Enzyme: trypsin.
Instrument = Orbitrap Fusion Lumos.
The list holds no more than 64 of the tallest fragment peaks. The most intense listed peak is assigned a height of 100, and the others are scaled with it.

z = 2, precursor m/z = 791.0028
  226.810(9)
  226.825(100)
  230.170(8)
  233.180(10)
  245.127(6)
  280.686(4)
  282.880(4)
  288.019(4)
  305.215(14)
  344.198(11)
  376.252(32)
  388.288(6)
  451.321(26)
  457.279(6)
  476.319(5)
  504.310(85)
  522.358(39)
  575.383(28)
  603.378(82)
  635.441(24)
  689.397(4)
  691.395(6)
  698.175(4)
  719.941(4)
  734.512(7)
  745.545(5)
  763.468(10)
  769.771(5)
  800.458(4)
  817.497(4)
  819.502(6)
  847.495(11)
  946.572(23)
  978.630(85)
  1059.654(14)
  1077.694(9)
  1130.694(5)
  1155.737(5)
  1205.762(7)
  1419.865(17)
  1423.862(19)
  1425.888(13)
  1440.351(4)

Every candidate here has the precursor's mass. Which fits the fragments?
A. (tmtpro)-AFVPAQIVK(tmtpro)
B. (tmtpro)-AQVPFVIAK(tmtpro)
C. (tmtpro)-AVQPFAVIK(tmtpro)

Answer: B
For the b and y ions, the match counts are 5 for A, 14 for B and 8 for C.

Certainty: 99%
Peak identities:
b(2)+	504.310
y(6)+	978.630
b(3)+	603.378
y(2)+	522.358
b(1)+	376.252
a(3)+	575.383
y(1)+	451.321
y(3)+	635.441
b(6)+	946.572
cleaved tag	305.215
b(7)+	1059.654
b(5)+	847.495
int(VPF)	344.198
y(7)+	1077.694
y(4)+	734.512
y(8)+	1205.762
int(PF)	245.127
int(PFVI)	457.279
a(5)+	819.502
a(2)+	476.319
b(8)+	1130.694